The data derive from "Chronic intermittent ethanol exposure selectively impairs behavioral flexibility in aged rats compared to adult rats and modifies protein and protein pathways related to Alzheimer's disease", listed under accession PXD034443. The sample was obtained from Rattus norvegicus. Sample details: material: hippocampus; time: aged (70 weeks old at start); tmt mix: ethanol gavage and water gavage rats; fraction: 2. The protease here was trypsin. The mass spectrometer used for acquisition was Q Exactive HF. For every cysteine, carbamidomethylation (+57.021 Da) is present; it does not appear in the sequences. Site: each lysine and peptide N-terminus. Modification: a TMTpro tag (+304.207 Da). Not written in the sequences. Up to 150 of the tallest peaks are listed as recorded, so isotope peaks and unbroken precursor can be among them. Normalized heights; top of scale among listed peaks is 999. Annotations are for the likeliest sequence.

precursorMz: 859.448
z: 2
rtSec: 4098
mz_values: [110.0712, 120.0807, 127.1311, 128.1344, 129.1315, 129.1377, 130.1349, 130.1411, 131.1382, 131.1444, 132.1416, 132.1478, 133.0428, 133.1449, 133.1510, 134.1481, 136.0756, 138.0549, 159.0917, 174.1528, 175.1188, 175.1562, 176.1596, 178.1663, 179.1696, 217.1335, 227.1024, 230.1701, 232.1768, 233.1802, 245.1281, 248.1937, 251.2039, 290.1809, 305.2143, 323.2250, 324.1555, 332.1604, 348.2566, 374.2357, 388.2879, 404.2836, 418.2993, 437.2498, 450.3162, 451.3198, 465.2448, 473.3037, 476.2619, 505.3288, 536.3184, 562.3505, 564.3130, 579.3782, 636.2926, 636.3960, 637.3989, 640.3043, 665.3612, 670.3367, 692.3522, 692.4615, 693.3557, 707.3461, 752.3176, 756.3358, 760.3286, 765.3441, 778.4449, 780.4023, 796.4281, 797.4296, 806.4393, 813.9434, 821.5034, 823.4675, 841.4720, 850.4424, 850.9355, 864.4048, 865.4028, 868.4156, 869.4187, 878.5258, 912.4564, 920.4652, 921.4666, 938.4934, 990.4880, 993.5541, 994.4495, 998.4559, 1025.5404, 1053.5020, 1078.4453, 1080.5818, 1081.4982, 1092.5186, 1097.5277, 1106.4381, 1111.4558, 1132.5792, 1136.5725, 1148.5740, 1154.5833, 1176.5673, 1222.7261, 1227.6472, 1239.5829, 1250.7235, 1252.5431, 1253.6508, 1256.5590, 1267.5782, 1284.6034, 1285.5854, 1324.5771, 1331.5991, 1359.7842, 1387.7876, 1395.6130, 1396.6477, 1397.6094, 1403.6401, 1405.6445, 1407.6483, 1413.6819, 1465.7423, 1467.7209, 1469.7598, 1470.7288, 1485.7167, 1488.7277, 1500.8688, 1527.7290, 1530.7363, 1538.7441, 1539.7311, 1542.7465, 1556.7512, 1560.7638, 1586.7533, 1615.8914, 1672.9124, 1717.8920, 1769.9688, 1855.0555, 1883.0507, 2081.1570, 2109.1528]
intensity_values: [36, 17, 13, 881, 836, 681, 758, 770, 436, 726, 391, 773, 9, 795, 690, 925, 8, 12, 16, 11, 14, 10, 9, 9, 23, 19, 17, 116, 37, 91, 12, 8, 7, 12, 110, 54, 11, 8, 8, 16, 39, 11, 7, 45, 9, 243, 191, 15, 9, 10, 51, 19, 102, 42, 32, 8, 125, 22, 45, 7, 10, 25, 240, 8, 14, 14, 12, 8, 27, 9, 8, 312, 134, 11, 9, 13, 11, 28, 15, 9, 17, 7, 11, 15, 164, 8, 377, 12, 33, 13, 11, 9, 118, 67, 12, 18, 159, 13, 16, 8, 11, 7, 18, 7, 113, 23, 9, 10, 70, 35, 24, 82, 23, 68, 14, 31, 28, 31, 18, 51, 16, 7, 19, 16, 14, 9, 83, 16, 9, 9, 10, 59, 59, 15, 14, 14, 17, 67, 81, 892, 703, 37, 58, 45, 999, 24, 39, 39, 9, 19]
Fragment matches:
* 451.3198 = y1 +K
* 637.3989 = y2 +W
* 797.4296 = y3 +C
* 912.4564 = y4 +D
* 1025.5404 = y5 +L
* 1154.5833 = y6 +E
* 1253.6508 = y7 +V
* 465.2448 = b1 +C
* 564.3130 = b2 +V
* 693.3557 = b3 +E
* 806.4393 = b4 +L
* 921.4666 = b5 +D
* 1081.4982 = b6 +C
* 1267.5782 = b7 +W
* 780.4023 = y3-NH3
* 1136.5725 = y6-H2O
* 437.2498 = a1
* 536.3184 = a2
* 665.3612 = a3
* 778.4449 = a4
* 1053.5020 = a6
* 1239.5829 = a7
* 850.4424 = prec-H2O++
* 1717.8920 = prec
* 133.0428 = imm(C(cam))
* 159.0917 = imm(W)
* 305.2143 = whole tag
* 127.1311 = reporter ion
* 128.1344 = reporter ion
* 129.1315 = reporter ion
* 129.1377 = reporter ion
* 130.1349 = reporter ion
* 130.1411 = reporter ion
* 131.1382 = reporter ion
* 131.1444 = reporter ion
* 132.1416 = reporter ion
* 132.1478 = reporter ion
* 133.1449 = reporter ion
* 133.1510 = reporter ion
* 134.1481 = reporter ion
Peptide call: CVELDCWK [0.99]
Modifications: only the fixed ones; Chemical formula: C63[13C]14H122N14[15N]4O21S2; Monoisotopic mass: 1716.8824 Da; Matched intensity: 76%